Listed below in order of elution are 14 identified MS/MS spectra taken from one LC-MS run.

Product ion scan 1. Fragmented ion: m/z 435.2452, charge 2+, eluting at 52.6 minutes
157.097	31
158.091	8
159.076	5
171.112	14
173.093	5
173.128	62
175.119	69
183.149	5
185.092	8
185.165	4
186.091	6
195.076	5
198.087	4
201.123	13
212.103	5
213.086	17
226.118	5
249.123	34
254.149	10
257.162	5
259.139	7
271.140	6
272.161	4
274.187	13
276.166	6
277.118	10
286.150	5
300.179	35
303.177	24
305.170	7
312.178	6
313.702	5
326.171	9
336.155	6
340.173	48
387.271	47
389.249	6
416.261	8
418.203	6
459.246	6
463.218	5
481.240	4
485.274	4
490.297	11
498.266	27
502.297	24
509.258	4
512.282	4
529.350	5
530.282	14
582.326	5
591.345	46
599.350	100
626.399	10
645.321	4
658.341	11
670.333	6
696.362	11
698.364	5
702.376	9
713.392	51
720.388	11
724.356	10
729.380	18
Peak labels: y1 +R = 175.119, y2 +V = 274.187, y3 +I = 387.271, y4 +D = 502.297, y5 +P = 599.350, y5²⁺ = 300.179, y6 +N = 713.392, b2 +GV = 157.097, b3 +N = 271.140, y1-NH3 = 158.091, y2-NH3 = 257.162, y4-NH3 = 485.274, y5-NH3 = 582.326, y6-NH3 = 696.362, int. PD-CO = 185.092, int. NP = 212.103, int. PD = 213.086, int. PDI = 326.171
Potential peptides:
- GVNPDIVR: 99%
Cleavages seen: 6 of 7
Protein: FeS assembly protein SufB (sufB, Q5LRV0)
Species: Ruegeria pomeroyi
Neutral mass: 868.476 Da
Likely interfering peptide: FETTITR/2 at m/z 434.23, with y2 = 276.166, b2 = 277.118, y3 = 389.249, y4 = 490.297, y5 = 591.345, y6 = 720.388

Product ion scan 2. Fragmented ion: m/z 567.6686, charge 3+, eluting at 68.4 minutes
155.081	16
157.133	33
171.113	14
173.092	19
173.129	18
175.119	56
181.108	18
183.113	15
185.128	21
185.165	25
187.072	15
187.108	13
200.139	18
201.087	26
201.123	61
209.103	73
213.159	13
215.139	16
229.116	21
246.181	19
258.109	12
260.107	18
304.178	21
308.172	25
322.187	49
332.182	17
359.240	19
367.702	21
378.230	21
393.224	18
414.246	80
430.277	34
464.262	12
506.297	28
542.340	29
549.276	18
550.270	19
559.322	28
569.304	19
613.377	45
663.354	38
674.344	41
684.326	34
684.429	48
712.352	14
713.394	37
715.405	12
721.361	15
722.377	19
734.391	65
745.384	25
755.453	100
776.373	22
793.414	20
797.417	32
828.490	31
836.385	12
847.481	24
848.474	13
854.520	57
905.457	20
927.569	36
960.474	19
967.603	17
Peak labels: y1 +R = 175.119, y4 +PAA = 414.246, y5 +K = 542.340, y6 +A = 613.377, y8 +AA = 755.453, y8²⁺ = 378.230, y9 +V = 854.520, y10 +L = 967.603, y16³⁺ = 506.297, b2 +AI = 185.128, b3 +H = 322.187, b4 +A = 393.224, b5 +A = 464.262, b7 +AQ = 663.354, b7²⁺ = 332.182, b8 +A = 734.391, b8²⁺ = 367.702, b9 +L = 847.481, b3-H2O = 304.178, a2 = 157.133, int. VA = 171.113, int. HA-CO = 181.108, int. LV-CO = 185.165, int. AK = 200.139, int. HA = 209.103, int. LV = 213.159
Potential peptides:
- AIHAAAQALVAAAKPAAR: 99%
Cleavages seen: 12 of 17
Protein: Helix-hairpin-helix DNA-binding motif class 1 domain-containing protein (SPO2326, Q5LR06)
Species: Ruegeria pomeroyi
Neutral mass: 1699.984 Da

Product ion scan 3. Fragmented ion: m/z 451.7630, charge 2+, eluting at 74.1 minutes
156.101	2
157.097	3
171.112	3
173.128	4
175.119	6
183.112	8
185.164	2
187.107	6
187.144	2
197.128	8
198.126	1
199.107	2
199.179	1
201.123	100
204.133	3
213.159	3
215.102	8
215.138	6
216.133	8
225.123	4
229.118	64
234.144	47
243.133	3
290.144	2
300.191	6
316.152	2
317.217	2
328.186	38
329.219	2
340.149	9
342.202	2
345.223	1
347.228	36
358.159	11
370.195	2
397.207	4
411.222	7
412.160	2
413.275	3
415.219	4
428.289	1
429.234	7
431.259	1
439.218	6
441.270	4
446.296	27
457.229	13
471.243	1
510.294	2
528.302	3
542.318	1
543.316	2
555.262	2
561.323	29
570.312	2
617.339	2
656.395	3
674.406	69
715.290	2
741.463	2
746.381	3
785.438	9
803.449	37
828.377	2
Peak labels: y2 +SK = 234.144, y3 +L = 347.228, y4 +V = 446.296, y5 +D = 561.323, y6 +I = 674.406, y7 +E = 803.449, b2 +VE = 229.118, b3 +I = 342.202, b4 +D = 457.229, y2-H2O = 216.133, y3-H2O = 329.219, y4-H2O = 428.289, y4-NH3²⁺ = 215.138, y5-H2O = 543.316, y6-H2O = 656.395, y7-H2O = 785.438, b4-H2O = 439.218, a2 = 201.123, a4 = 429.234, int. VL-CO = 185.164, int. DV-CO = 187.107, int. VL = 213.159, int. DV = 215.102, int. EI-H2O = 225.123, int. EI = 243.133, int. VLS = 300.191, int. IDV = 328.186, int. EID-H2O = 340.149, int. EID = 358.159, int. DVLS = 415.219, int. IDVL = 441.270
Potential peptides:
- VEIDVLSK: 99%
Cleavages seen: 6 of 7
Protein: Universal stress protein family protein (SPO3527, Q5LMN6)
Species: Ruegeria pomeroyi
Neutral mass: 901.511 Da

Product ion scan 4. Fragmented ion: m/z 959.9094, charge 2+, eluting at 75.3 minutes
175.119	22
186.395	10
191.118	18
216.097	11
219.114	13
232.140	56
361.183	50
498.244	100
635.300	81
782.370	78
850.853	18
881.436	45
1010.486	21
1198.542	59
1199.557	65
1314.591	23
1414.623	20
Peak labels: y1 +R = 175.119, y2 +G = 232.140, y3 +E = 361.183, y4 +H = 498.244, y5 +H = 635.300, y6 +F = 782.370, y7 +V = 881.436, y8 +E = 1010.486, y10 +GM = 1198.542, y12 +TD = 1414.623, y15²⁺ +GDN = 850.853, b2 +AF = 219.114, a2 = 191.118, int. NT = 216.097
Potential peptides:
- AFGDNTDGMEVFHHEGR: 99%
Cleavages seen: 11 of 16
Protein: Twin-arginine translocation pathway signal sequence domain protein (SPO1860, Q5LSA8)
Species: Ruegeria pomeroyi
Neutral mass: 1917.804 Da

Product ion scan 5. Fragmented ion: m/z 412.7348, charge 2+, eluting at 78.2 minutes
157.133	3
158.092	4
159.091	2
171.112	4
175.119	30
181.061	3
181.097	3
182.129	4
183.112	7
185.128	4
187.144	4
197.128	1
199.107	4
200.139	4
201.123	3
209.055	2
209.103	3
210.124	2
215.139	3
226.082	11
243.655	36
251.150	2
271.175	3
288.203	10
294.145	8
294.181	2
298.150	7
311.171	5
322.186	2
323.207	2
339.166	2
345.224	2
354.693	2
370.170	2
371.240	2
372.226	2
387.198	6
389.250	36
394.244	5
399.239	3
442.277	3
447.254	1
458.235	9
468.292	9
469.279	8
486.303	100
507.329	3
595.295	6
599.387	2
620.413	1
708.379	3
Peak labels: y1 +R = 175.119, y2 +L = 288.203, y3 +T = 389.250, y4 +P = 486.303, y4²⁺ = 243.655, y5 +L = 599.387, b2 +[Gln->pyro-Glu]-QN = 226.082, b3 +L = 339.166, y1-NH3 = 158.092, y2-NH3 = 271.175, y3-H2O = 371.240, y3-NH3 = 372.226, y4-H2O = 468.292, y4-NH3 = 469.279, b2-NH3 = 209.055, a3 = 311.171, int. PT-CO = 171.112, int. PT-H2O = 181.097, int. TL-CO = 187.144, int. TL-H2O = 197.128, int. PT = 199.107, int. TL = 215.139
Potential peptides:
- [Gln->pyro-Glu]-QNLPTLR: 99%
Cleavages seen: 5 of 6
Protein: Transketolase (tkt, Q5LSA3)
Species: Ruegeria pomeroyi
Neutral mass: 823.455 Da

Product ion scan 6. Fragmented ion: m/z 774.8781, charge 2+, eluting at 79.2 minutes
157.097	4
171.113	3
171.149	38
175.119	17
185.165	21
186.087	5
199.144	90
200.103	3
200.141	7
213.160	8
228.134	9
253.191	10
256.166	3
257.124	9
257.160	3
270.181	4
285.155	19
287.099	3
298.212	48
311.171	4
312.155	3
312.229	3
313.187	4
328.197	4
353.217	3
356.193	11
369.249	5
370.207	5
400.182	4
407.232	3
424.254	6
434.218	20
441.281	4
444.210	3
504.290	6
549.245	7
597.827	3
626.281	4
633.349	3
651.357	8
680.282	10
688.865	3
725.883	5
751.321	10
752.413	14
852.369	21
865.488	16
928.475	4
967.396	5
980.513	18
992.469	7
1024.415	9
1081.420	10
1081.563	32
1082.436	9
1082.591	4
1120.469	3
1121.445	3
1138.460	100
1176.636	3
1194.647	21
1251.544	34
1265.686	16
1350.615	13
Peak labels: y1 +R = 175.119, y3 +C[Carbamidomethyl]V = 434.218, y4 +D = 549.245, y5 +M = 680.282, y6 +A = 751.321, y7 +T = 852.369, y8 +D = 967.396, y9 +G = 1024.415, y11 +GG = 1138.460, y12 +I = 1251.544, y12²⁺ = 626.281, y13 +V = 1350.615, b2 +VV = 199.144, b3 +V = 298.212, y2-NH3 = 257.160, a2 = 171.149, int. IG = 171.113, int. VI-CO = 185.165, int. VI = 213.160, int. IGG = 228.134, int. VIG = 270.181, int. GGGD = 287.099, int. VVI = 312.229, int. VVIG = 369.249
Potential peptides:
- VVVIGGGDTAMDC[Carbamidomethyl]VR: 99%
Cleavages seen: 11 of 14
Protein: Glutamate synthase, small subunit (gltD, Q5LLZ4)
Species: Ruegeria pomeroyi
Neutral mass: 1547.742 Da
Likely interfering peptide: VGQALTDLTFSNKR/2 at m/z 775.42, with b2 = 157.097, b3 = 285.155, b4 = 356.193, y4 = 504.290, y5 = 651.357, y7 = 865.488, y8 = 980.513, y9 = 1081.563, y10 = 1194.647, y11 = 1265.686

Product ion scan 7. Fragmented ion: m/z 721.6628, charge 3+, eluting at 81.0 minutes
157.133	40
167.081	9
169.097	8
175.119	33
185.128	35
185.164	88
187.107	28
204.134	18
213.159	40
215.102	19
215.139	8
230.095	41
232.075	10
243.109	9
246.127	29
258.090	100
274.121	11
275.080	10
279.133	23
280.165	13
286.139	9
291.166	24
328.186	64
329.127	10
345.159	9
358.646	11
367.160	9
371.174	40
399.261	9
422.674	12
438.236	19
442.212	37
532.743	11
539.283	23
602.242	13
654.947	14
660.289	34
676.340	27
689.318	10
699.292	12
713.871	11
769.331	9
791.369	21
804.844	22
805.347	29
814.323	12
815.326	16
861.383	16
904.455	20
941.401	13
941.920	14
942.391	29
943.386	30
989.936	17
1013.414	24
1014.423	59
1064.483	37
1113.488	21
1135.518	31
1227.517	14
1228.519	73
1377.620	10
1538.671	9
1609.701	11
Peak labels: y2 +GK = 204.134, y3 +S = 291.166, y4 +F = 438.236, y5 +T = 539.283, y6 +H = 676.340, y7 +D = 791.369, y8 +L = 904.455, y9 +C[Carbamidomethyl] = 1064.483, y9²⁺ = 532.743, y10 +A = 1135.518, y12 +NQ = 1377.620, y12²⁺ = 689.318, y13²⁺ +C[Carbamidomethyl] = 769.331, y14²⁺ +A = 804.844, y15²⁺ +I = 861.383, y16²⁺ +C[Carbamidomethyl] = 941.401, y17²⁺ +P = 989.936, y17³⁺ = 660.289, b2 +IA = 185.128, b4 +PC[Carbamidomethyl] = 442.212, y2-NH3 = 187.107, a2 = 157.133, int. APC[Carbamidomethyl] = 329.127, int. C[Carbamidomethyl]IA = 345.159, int. PC[Carbamidomethyl]I = 371.174, int. PC[Carbamidomethyl]IAC[Carbamidomethyl] = 602.242, y14²⁺ M+1 = 805.347
Potential peptides:
- IAPC[Carbamidomethyl]IAC[Carbamidomethyl]NQAC[Carbamidomethyl]LDHTFSGK: 99%
Cleavages seen: 15 of 18
Protein: 2,4-dienoyl-CoA reductase (fadH, Q5LMH7)
Species: Ruegeria pomeroyi
Neutral mass: 2161.967 Da

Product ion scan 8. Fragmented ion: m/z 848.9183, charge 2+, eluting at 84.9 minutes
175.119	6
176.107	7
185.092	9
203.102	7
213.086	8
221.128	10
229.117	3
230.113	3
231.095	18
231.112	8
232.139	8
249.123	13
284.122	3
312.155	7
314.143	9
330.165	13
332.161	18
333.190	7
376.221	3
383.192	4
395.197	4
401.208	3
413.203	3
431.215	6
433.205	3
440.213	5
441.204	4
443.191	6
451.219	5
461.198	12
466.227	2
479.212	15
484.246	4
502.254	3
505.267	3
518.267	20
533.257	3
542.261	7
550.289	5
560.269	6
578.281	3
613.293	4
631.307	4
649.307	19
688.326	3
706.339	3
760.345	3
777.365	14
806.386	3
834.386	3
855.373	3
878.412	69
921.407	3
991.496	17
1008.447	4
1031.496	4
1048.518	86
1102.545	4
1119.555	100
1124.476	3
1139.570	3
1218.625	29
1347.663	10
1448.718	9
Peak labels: y1 +R = 175.119, y2 +G = 232.139, y3 +T = 333.190, y5 +GQ = 518.267, y7 +QM = 777.365, y8 +T = 878.412, y9 +I = 991.496, y11 +AG = 1119.555, y12 +V = 1218.625, y13 +E = 1347.663, y14 +T = 1448.718, b2 +FT = 249.123, b4 +TE = 479.212, b5 +V = 578.281, b7 +AG = 706.339, y7-NH3 = 760.345, b2-H2O = 231.112, b3-H2O = 332.161, b4-H2O = 461.198, b5-H2O = 560.269, b6-H2O = 631.307, b7-H2O = 688.326, b10-NH3 = 1031.496, a2 = 221.128, a4 = 451.219, a5 = 550.289, int. TT-H2O = 185.092, int. TT = 203.102, int. TE-H2O = 213.086, int. EV = 229.117, int. TQ = 230.113, int. TE = 231.095, int. TEV-H2O = 312.155, int. TEV = 330.165, int. TTEV = 431.215
Potential peptides:
- FTTEVAGITQMGQTGR: 99%
Cleavages seen: 11 of 15
Protein: NADH-quinone oxidoreductase (nuoG, Q5LPS5)
Species: Ruegeria pomeroyi
Neutral mass: 1695.822 Da
Likely interfering peptide: APDVEEVDFETDADSDDSVEGTAK/3 at m/z 847.69, with b3 = 284.122, y4 = 376.221, b4 = 383.192, y8 = 806.386, b8 = 855.373, y9 = 921.407, y10 = 1008.447

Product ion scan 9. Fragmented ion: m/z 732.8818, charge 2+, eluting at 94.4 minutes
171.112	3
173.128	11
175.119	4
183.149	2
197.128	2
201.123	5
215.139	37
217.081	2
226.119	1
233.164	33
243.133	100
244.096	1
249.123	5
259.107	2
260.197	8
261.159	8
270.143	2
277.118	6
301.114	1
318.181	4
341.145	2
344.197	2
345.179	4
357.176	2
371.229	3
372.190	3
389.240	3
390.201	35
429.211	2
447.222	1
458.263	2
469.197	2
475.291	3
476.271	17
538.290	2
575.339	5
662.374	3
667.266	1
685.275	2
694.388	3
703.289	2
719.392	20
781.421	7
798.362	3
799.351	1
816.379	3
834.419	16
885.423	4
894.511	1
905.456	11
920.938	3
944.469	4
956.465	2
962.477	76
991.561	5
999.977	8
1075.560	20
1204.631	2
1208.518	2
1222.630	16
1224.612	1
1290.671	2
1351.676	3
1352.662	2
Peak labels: y2 +LK = 260.197, y3 +E = 389.240, y4 +S = 476.271, y5 +V = 575.339, y6 +S = 662.374, y7 +G = 719.392, y8 +D = 834.419, y9 +A = 905.456, y10 +G = 962.477, y11 +I = 1075.560, y11²⁺ = 538.290, y12 +F = 1222.630, y13 +E = 1351.676, b2 +IE = 243.133, b3 +F = 390.201, y3-H2O = 371.229, y4-H2O = 458.263, y10-H2O = 944.469, b3-H2O = 372.190, a2 = 215.139, int. IG = 171.112, int. SE = 217.081, int. FI-CO = 233.164, int. EF-CO = 249.123, int. EF-H2O = 259.107, int. FI = 261.159, int. EF = 277.118, int. GADG = 301.114, int. FIG = 318.181, int. IGAD = 357.176, int. EFIG = 447.222
Potential peptides:
- IEFIGADGSVSELK: 99%
Cleavages seen: 12 of 13
Protein: Isocitrate dehydrogenase [NADP] (icd, Q5LKR6)
Species: Ruegeria pomeroyi
Neutral mass: 1463.749 Da

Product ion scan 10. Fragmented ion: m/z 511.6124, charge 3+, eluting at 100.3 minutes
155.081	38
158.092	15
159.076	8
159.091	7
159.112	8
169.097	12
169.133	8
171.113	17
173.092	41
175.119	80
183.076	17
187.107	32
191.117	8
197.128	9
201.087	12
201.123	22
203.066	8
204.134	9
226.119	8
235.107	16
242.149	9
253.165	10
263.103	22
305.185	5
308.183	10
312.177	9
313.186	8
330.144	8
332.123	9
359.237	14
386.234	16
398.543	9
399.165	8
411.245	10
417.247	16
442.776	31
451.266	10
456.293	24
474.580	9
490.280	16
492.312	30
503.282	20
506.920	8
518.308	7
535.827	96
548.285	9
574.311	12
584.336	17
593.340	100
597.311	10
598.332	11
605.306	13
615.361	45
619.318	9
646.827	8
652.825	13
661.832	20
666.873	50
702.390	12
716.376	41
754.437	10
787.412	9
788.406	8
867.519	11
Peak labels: y1 +R = 175.119, y4 +PVF = 518.308, y5 +P = 615.361, y5²⁺ = 308.183, y6²⁺ +R = 386.234, y7²⁺ +I = 442.776, y8²⁺ +V = 492.312, y9²⁺ +S = 535.827, y10²⁺ +D = 593.340, y11²⁺ +F = 666.873, y12²⁺ +A = 702.390, b2 +EA = 201.087, y1-NH3 = 158.092, y5-NH3 = 598.332, y6-NH3 = 754.437, y7-NH3 = 867.519, y10-H2O²⁺ = 584.336, b2-H2O = 183.076, b3-H2O = 330.144, a2 = 173.092, int. SV-CO = 159.112, int. SV-H2O = 169.097, int. PV-CO = 169.133, int. SV = 187.107, int. PV = 197.128, int. DS = 203.066, int. FD-CO = 235.107, int. FD = 263.103, int. SVIR = 456.293
Potential peptides:
- EAFDSVIRPPVFR: 99%
Cleavages seen: 10 of 12
Protein: Ribonuclease T2 family protein (SPO3567, Q5LMJ6)
Species: Ruegeria pomeroyi
Neutral mass: 1531.815 Da

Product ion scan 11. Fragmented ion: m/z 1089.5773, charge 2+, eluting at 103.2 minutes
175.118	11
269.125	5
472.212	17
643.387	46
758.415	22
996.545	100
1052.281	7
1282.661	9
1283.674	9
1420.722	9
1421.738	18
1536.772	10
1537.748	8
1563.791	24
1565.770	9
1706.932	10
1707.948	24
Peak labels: y1 +R = 175.118, y6 = 643.387, y7 +D = 758.415, y12 = 1282.661, y16 = 1706.932, y18²⁺ +ER = 996.545, b4 = 472.212, b13 = 1420.722, y12 M+1 = 1283.674
Potential peptides:
- ADERPLLTPAQIDDNIAGIR: 90%
Cleavages seen: 6 of 19
Protein: Tyrosine--tRNA ligase (tyrS, Q5LQK5)
Species: Ruegeria pomeroyi
Neutral mass: 2177.140 Da

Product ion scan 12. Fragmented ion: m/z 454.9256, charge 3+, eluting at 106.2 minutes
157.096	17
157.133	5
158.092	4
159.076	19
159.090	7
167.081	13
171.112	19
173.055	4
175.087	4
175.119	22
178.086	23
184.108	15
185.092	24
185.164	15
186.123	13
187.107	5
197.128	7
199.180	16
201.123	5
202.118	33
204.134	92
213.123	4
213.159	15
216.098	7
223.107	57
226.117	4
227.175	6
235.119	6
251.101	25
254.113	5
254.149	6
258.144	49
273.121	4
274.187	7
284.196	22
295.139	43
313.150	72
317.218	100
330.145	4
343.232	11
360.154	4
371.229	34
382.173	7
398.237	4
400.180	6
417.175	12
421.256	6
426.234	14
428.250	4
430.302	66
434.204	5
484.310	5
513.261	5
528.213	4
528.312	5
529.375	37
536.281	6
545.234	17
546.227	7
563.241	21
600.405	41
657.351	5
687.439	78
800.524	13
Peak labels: y2 +GK = 204.134, y3 +L = 317.218, y4 +I = 430.302, y5 +V = 529.375, y6 +A = 600.405, y7 +S = 687.439, y8 +I = 800.524, b2 +YS = 251.101, b5 +PSQ = 563.241, y2-H2O = 186.123, y2-NH3 = 187.107, b3-H2O = 330.145, b4-H2O = 417.175, b5-H2O = 545.234, a2 = 223.107, int. SP-CO = 157.096, int. SA = 159.076, int. SP-H2O = 167.081, int. AV = 171.112, int. SP = 185.092, int. VI-CO = 185.164, int. IL-CO = 199.180, int. IS = 201.123, int. VI = 213.159, int. SQ = 216.098, int. IL = 227.175, int. SAV = 258.144, int. AVI = 284.196, int. PSQ-H2O = 295.139, int. PSQ = 313.150, int. ISAV = 371.229, int. SPSQ = 400.180, int. PSQI = 426.234
Potential peptides:
- YSPSQISAVILGK: 99%
Cleavages seen: 8 of 12
Protein: Chaperone protein DnaK (dnaK, Q5LWJ6)
Species: Ruegeria pomeroyi
Neutral mass: 1361.755 Da

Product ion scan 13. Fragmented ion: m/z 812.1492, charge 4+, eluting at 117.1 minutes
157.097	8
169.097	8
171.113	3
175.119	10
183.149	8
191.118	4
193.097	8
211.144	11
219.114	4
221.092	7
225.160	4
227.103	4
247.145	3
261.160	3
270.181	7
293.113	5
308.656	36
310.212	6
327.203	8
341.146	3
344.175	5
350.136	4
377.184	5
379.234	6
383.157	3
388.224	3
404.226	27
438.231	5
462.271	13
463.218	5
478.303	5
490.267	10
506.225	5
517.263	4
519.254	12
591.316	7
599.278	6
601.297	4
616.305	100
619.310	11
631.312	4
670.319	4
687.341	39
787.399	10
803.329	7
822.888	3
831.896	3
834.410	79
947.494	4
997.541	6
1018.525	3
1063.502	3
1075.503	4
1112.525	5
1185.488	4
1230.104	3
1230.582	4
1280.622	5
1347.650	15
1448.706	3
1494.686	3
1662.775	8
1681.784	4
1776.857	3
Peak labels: y1 +R = 175.119, y3 +QT = 404.226, y4 +D = 519.254, y5 +P = 616.305, y5²⁺ = 308.656, y6 +A = 687.341, y6²⁺ = 344.175, y7 +F = 834.410, y8 +I = 947.494, y12 = 1347.650, y13 +T = 1448.706, y19²⁺ = 1075.503, y22²⁺ +PLV = 1230.104, b2 +GV = 157.097, b3 +L = 270.181, b4 +G = 327.203, b5 +Y = 490.267, b6 +E = 619.310, b8 +PA = 787.399, b10 +PL = 997.541, y5-NH3 = 599.278, y6-NH3 = 670.319, y15-H2O = 1681.784, b6-H2O = 601.297, a5 = 462.271, a6 = 591.316, int. PA = 169.097, int. LG = 171.113, int. PL-CO = 183.149, int. FA-CO = 191.118, int. GY-CO = 193.097, int. PL = 211.144, int. FA = 219.114, int. GY = 221.092, int. EP = 227.103, int. IF = 261.160, int. YE = 293.113, int. PLV = 310.212, int. PDQ = 341.146, int. GYE = 350.136, int. PAPL = 379.234, int. LGYE = 463.218, int. PAPLV = 478.303
Potential peptides:
- GVLGYEPAPLVSTDFNHTPESSIFAPDQTR: 99%
Cleavages seen: 17 of 29
Protein: Glyceraldehyde-3-phosphate dehydrogenase, type I (gap-3, Q5LRD1)
Species: Ruegeria pomeroyi
Neutral mass: 3244.568 Da

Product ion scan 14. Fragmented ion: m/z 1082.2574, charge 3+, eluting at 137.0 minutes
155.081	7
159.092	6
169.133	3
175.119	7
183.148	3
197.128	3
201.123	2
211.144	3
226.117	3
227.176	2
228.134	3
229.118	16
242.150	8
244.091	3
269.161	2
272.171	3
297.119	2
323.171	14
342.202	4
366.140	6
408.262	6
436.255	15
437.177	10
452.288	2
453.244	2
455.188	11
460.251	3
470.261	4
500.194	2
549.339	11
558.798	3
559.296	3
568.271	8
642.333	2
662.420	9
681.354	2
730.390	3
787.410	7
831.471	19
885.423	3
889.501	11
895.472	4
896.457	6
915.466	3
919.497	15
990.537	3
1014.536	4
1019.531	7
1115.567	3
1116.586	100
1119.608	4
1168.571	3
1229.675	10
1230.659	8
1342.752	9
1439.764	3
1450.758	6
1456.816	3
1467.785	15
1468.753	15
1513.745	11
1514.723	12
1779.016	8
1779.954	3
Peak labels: y1 +R = 175.119, y7 = 831.471, y9 +GM = 1019.531, y10 +P = 1116.586, y10²⁺ = 558.798, y11 +I = 1229.675, y12 +L = 1342.752, y17²⁺ = 889.501, b2 +VE = 229.118, b3 +I = 342.202, b4 +Q = 470.261, b17²⁺ = 895.472, a2 = 201.123, int. PG = 155.081, int. PV-CO = 169.133, int. LP-CO = 183.148, int. PV = 197.128, int. LP = 211.144, int. PGA = 226.117, int. IL = 227.176, int. LN = 228.134, int. IQ = 242.150, int. NE = 244.091, int. PPGA = 323.171, int. PPGAI = 436.255, int. PGAIL = 452.288, int. PPGAIL = 549.339, y10²⁺ M+1 = 559.296
Potential peptides:
- VEIQLNEGEVDKLPPGAILIPGMPVEAFIR: 90%
Cleavages seen: 11 of 29
Protein: Membrane fusion protein (MFP) family protein (SPO3729, Q5LM35)
Species: Ruegeria pomeroyi
Neutral mass: 3243.750 Da

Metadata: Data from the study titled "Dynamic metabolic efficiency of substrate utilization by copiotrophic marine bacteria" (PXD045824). Species listed for the study: Alteromonas macleodii and Ruegeria pomeroyi DSS-3. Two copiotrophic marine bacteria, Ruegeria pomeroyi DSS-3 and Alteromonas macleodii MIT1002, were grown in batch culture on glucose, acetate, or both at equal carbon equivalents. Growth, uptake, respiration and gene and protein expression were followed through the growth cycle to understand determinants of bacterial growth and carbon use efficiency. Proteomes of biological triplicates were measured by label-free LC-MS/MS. Recorded for this sample: strain: DSS-3; material: cells; medium: acetate. Protein cleavage by trypsin. Source instrument: Orbitrap Fusion.